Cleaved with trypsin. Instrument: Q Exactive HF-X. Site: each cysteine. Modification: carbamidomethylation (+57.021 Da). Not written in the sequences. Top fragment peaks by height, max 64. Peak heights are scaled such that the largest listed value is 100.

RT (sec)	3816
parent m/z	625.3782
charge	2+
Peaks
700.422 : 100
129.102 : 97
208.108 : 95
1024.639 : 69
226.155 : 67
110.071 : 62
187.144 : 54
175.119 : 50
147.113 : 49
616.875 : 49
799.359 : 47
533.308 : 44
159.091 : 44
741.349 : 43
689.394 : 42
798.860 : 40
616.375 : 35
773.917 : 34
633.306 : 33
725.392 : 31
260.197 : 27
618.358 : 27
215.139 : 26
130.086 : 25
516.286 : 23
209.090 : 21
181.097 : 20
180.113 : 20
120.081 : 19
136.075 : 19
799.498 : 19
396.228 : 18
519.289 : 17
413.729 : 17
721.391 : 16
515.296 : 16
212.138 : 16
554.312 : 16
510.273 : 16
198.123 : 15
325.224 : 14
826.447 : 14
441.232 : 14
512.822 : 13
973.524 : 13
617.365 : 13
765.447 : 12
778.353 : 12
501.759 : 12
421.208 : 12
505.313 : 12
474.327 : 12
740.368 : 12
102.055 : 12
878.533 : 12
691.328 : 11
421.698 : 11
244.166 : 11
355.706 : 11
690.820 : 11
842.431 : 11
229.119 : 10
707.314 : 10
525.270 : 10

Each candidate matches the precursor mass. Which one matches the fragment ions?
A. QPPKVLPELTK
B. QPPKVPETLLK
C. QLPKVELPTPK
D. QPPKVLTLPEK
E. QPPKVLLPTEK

Answer: B

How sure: 0.99
What each peak is: Imm-E 102.06 | y1-H2O 129.10 | y1-NH3 130.09 | y1 147.11 | a2 198.12 | b2-H2O 208.11 | b2-NH3 209.09 | y2 260.20 | int. PKV 325.22 | int. PETL 441.23 | y4 474.33 | y9^2 512.82 | b5-NH3 533.31 | prec-H2O^2 616.38 | prec-H2O^2 M+1 616.88 | y6 700.42 | y7 799.50 | b9-NH3 973.52 | y9 1024.64